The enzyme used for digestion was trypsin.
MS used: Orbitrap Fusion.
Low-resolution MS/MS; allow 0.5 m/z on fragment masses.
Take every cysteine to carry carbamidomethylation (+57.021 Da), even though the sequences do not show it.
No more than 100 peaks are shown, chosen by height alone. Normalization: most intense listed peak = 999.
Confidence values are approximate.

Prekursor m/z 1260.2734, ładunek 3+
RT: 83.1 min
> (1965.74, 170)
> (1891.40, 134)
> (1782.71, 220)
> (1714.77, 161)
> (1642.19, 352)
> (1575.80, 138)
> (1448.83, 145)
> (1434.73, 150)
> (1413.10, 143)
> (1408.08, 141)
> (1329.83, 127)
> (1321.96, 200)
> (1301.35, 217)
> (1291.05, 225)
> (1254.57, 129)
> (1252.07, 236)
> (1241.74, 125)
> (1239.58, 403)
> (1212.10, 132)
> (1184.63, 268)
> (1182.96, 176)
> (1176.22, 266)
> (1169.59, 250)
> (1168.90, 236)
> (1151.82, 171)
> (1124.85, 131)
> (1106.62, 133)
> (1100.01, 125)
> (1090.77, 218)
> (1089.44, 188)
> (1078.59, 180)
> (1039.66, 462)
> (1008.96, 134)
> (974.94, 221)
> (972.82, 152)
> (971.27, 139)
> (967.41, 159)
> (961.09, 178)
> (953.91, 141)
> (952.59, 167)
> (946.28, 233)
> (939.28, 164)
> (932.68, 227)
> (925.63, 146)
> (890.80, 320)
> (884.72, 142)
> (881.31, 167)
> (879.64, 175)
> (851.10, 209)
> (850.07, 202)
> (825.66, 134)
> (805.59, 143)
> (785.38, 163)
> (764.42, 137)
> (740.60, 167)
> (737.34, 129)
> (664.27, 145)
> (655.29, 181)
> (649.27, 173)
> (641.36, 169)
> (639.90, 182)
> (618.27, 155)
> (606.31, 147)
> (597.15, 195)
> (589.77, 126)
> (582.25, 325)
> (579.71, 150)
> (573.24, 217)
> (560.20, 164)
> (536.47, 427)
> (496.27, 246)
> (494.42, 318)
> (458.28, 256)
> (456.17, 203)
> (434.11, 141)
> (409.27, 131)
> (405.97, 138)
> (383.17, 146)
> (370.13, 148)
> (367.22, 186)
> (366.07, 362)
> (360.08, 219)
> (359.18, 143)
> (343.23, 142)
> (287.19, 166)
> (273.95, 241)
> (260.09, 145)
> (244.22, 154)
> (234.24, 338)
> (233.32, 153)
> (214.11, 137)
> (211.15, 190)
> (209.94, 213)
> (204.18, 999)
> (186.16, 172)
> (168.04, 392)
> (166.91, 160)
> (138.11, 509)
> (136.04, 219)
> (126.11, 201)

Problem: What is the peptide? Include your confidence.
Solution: TRYDILYHTDFESGYSEIFLM[Oxidation]PLWTSYTVSK, confident

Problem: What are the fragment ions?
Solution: 234.24 y2, 785.38 y7, 952.59 y24+++, 536.47 b4, 925.63 b7, 582.25 b9++, 639.90 b10++, 1642.19 b13, 850.07 b14++, 1039.66 b17++, 1182.96 b29+++, 1254.57 precursor-H2O+++

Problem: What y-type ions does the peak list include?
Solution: y2, y7 and y24.

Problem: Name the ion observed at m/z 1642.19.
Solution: The peak at m/z 1642.19 is assigned to b13, which represents the first 13 residues (TRYDILYHTDFES), charge 1+.

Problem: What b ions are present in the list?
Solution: b4, b7, b9, b10, b13, b14, b17 and b29.